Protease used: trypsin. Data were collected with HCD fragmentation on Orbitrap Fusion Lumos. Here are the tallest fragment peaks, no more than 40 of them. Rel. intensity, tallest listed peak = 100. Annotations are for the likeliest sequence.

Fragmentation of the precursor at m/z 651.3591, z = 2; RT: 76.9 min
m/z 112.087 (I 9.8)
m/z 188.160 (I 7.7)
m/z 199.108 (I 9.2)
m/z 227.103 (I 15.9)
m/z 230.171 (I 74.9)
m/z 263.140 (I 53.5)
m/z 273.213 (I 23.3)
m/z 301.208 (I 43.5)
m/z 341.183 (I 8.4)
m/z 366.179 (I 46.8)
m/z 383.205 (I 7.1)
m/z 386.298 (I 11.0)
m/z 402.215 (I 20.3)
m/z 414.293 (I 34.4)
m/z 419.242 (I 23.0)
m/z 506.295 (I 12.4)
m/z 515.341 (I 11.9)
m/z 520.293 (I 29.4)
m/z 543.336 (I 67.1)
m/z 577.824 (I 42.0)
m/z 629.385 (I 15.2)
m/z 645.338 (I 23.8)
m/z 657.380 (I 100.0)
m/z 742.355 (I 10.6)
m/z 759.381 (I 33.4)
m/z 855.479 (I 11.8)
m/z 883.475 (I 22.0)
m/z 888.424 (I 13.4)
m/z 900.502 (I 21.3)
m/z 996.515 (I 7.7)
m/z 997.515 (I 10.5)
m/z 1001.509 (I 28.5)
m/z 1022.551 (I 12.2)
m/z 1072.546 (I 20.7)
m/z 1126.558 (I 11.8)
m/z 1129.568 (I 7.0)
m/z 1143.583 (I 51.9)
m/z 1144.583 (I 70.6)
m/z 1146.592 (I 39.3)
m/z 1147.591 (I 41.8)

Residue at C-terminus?
Phenylalanine, written F.

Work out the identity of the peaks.
657.380: b(4), 230.171: tag ion, 543.336: b(3), 263.140: y(2), 301.208: b(1), 414.293: b(2), 759.381: y(6), 520.293: b(7)(2+), 1001.509: y(8), 645.338: y(5), 273.213: a(1), 419.242: y(3), 883.475: b(6), 402.215: y(3)-17, 227.103: internal PE, 629.385: a(4), 888.424: y(7), 1022.551: b(7)-17, 515.341: a(3), 855.479: a(6), 386.298: a(2), 742.355: y(6)-17, 112.087: Imm-R-17, 199.108: internal PE-28, 383.205: internal PER

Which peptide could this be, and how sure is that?
(tmt)-ALENPERPF - 99%

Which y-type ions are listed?
y2, y3, y5, y6, y7 and y8.

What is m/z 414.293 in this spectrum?
The ion b(2) accounts for m/z 414.293: the first 2 residues (AL), charge 1+.

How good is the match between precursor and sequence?
Error in ppm: +4.5 (calculated m/z 651.3562).